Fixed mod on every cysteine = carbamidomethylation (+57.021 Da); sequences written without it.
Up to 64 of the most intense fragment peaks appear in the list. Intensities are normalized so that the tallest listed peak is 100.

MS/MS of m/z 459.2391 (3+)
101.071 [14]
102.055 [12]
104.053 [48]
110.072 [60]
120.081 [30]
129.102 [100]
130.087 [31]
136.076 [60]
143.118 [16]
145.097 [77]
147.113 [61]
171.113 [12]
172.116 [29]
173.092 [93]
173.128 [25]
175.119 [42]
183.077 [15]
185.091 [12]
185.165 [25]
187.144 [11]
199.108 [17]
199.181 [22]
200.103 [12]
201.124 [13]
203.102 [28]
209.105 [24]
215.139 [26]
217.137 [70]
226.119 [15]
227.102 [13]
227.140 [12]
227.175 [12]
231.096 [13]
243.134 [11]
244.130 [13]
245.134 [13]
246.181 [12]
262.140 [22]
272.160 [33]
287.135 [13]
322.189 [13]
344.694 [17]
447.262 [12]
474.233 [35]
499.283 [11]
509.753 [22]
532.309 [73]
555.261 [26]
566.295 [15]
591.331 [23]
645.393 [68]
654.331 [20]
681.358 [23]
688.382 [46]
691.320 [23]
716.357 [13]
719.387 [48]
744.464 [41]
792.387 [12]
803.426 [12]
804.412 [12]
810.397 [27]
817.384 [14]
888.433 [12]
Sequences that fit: {"MLLAHESFGKDK": "almost certain, 99%"}
Calculated mass: 1374.6966 Da; Matched intensity: 35%; Bond coverage: 8 of 11; Source protein: PX domain-containing protein (DPMN_107705, A0A9D4K781)
Assigned peaks:
| m/z | ion |
|---|---|
| 147.113 | y1 +K |
| 262.140 | y2 +D |
| 447.262 | y4 +GK |
| 681.358 | y6 +SF |
| 810.397 | y7 +E |
| 474.233 | y8(2+) +H |
| 509.753 | y9(2+) +A |
| 566.295 | y10(2+) +L |
| 245.134 | b2 +ML |
| 129.102 | y1-H2O |
| 130.087 | y1-NH3 |
| 244.130 | y2-H2O |
| 792.387 | y7-H2O |
| 217.137 | a2 |
| 322.189 | internal LAH |
| 102.055 | imm. E |
| 104.053 | imm. M |
| 110.072 | imm. H |
| 120.081 | imm. F |
Apparently also in the isolation window: TAVLGASAVK (2+, m/z 458.78): b2 173.092, y2 246.181, b3 272.160, y6 532.309, y7 645.393, y8 744.464

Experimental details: Sample source (organism): Dreissena rostriformis bugensis. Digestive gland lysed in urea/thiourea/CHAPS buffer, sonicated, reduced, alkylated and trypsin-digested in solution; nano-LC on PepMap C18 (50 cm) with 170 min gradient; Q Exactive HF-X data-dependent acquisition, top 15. Sample details: material: digestive gland. Enzyme used for proteolysis: trypsin. The experiment used Q Exactive HF-X as its mass spectrometer.